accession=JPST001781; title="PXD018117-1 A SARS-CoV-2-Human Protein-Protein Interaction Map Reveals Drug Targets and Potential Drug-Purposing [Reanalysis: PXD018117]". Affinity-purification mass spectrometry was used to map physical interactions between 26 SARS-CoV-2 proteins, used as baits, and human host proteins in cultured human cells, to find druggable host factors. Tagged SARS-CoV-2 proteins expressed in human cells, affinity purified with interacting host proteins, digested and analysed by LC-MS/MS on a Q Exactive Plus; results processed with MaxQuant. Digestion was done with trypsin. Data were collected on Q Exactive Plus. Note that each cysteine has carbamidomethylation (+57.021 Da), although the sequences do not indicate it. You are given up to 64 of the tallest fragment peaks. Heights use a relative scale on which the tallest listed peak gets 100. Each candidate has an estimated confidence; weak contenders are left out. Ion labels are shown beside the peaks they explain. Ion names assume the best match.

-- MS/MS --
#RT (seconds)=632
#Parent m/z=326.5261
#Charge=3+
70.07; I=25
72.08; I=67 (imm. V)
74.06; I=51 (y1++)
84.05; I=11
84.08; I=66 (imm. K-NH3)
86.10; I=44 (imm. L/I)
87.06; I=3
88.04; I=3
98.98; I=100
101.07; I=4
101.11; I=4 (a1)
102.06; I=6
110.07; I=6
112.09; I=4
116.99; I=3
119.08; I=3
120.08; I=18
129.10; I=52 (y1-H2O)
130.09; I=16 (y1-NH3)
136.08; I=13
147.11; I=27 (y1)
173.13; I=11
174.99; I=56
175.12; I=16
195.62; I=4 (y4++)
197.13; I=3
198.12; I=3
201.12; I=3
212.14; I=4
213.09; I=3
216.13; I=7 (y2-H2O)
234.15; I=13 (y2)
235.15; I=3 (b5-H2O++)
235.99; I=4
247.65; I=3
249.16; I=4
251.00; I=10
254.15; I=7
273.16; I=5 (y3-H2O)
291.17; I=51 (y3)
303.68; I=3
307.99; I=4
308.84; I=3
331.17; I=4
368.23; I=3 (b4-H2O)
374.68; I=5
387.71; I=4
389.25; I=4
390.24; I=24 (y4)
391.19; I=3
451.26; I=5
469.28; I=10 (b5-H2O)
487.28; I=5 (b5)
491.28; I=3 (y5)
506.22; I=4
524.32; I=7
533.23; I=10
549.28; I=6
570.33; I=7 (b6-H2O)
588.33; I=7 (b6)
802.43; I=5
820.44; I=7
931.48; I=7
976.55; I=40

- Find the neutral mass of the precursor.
  Neutral mass: 976.556 Da; formula: (m/z − 1.00728) × 3.

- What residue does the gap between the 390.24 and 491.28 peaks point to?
  The interval measures 101.04 and matches threonine (T), residue mass 101.05.

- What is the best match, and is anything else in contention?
  1) KLGSTTVGSK - confident

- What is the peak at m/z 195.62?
  The signal at m/z 195.62 corresponds to y4++, namely the last 4 residues (VGSK), charge 2+.

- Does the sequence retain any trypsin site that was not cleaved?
  The sequence shows 1: after K1.

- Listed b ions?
  b5 and b6.